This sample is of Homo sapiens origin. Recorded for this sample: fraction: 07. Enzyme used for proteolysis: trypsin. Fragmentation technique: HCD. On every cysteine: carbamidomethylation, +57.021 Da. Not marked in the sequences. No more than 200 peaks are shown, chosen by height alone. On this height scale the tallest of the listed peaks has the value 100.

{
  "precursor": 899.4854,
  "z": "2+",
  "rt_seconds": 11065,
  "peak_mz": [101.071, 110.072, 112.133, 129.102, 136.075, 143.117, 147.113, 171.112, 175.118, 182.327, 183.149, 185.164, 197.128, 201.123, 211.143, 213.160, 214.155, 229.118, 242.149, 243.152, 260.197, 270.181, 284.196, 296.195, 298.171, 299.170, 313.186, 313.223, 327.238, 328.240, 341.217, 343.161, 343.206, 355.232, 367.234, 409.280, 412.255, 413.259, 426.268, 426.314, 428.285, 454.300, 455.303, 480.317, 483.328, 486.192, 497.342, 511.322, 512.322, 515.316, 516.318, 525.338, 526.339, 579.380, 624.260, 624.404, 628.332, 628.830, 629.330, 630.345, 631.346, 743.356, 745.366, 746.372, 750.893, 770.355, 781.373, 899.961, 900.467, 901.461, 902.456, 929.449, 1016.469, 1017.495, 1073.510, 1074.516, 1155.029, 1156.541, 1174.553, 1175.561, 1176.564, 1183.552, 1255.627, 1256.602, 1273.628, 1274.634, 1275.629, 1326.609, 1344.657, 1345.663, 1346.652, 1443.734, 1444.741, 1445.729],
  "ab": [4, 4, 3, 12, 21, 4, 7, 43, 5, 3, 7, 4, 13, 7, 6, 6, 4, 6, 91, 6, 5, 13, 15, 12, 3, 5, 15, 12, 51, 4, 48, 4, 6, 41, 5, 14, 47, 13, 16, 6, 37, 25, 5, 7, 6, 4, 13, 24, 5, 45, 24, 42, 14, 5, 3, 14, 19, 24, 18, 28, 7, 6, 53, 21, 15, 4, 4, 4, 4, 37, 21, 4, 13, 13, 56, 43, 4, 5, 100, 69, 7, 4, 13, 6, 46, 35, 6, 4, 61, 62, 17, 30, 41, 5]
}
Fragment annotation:
y1 +K	147.113
y2 +L	260.197
y4 +PA	428.285
y5 +S	515.316
y6 +D	630.345
y7 +N[Deamidated]	745.366
y9 +GV	901.461
y11 +GD	1073.510
y12 +T	1174.553
y13 +V	1273.628
y14 +A	1344.657
y15 +V	1443.734
b2 +LG	171.112
b3 +A	242.149
b4 +I	355.232
b5 +V	454.300
b6 +A	525.338
b7 +V	624.404
y1-18	129.102
y3-18	313.223
y12-18	1156.541
y13-18	1255.627
y13-17	1256.602
a2	143.117
a3	214.155
a4	327.238
a6	497.342
internal-IV-28	185.164
internal-VT	201.123
internal-IV	213.160
internal-VAV	270.181
internal-AIV	284.196
internal-GAIV	341.217
b3+i	243.152
a4+i	328.240
b5+i	455.303
y5+i	516.318
b6+i	526.339
y6+i	631.346
y7+i	746.372
y11+i	1074.516
y12+i	1175.561
y12+2i	1176.564
y13+i	1274.634
y13+2i	1275.629
y14+i	1345.663
y15+i	1444.741
Best candidate: LGAIVAVTGDGVN[Deamidated]DSPALK (almost certain, 99%)
Formula: C78H132N20O28
Calculated monoisotopic mass: 1796.9520 Da
Error: +2.4 ppm
Backbone bonds with an ion: 14 of 18
Protein: Potassium-transporting ATPase alpha chain 1 (ATP4A, P20648)
Measured neutral mass: 1796.956 Da